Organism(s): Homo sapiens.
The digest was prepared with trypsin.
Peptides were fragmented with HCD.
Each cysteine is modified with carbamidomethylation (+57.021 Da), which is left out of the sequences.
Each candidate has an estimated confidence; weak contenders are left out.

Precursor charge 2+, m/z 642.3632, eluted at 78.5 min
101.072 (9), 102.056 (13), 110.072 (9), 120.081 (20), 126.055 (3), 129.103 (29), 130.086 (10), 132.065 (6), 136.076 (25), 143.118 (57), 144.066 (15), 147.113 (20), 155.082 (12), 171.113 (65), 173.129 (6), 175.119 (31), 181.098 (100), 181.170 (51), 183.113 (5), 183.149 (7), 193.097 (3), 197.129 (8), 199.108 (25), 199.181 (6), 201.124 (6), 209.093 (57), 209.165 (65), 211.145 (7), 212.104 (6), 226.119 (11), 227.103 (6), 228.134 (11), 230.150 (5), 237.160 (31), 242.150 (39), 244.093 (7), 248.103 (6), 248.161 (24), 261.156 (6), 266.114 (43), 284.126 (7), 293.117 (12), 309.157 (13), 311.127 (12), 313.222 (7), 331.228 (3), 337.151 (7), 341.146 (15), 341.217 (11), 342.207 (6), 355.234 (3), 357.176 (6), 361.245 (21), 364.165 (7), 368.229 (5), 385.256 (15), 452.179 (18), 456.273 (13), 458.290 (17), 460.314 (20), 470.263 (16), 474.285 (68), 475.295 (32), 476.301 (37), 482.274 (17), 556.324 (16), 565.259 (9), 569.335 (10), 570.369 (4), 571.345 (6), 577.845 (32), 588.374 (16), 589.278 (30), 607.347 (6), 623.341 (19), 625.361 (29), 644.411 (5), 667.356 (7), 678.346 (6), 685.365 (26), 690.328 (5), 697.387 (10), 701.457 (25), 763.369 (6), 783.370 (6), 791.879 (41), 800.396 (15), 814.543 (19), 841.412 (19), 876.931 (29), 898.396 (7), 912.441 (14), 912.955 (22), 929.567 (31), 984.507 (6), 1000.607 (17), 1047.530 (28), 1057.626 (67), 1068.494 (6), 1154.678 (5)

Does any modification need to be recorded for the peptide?
Yes, it has acetylation on the N-terminus.

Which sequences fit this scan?
(ac)-SPGADLLQVLTK
Certainty: 99%

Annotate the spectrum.
147.11 -> y1; 248.16 -> y2; 361.25 -> y3; 460.31 -> y4; 588.37 -> y5; 701.46 -> y6; 814.54 -> y7; 929.57 -> y8; 1000.61 -> y9; 1057.63 -> y10; 1154.68 -> y11; 577.85 -> y11 2+; 227.10 -> b2; 284.13 -> b3; 129.10 -> y1-H2O; 130.09 -> y1-NH3; 230.15 -> y2-H2O; 571.35 -> y5-NH3; 569.34 -> y11-NH3 2+; 209.09 -> b2-H2O; 266.11 -> b3-H2O; 337.15 -> b4-H2O; 452.18 -> b5-H2O; 565.26 -> b6-H2O; 678.35 -> b7-H2O; 102.06 -> a1; 199.11 -> a2; 226.12 -> internal PGA; 244.09 -> internal GAD; 341.15 -> internal PGAD; 341.22 -> internal LQV; 355.23 -> internal LLQ; 357.18 -> internal GADL; 470.26 -> internal DLLQ; 101.07 -> Imm-Q

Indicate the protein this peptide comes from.
Triokinase/FMN cyclase (TKFC, Q3LXA3), residues 511 to 522.

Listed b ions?
b2 and b3.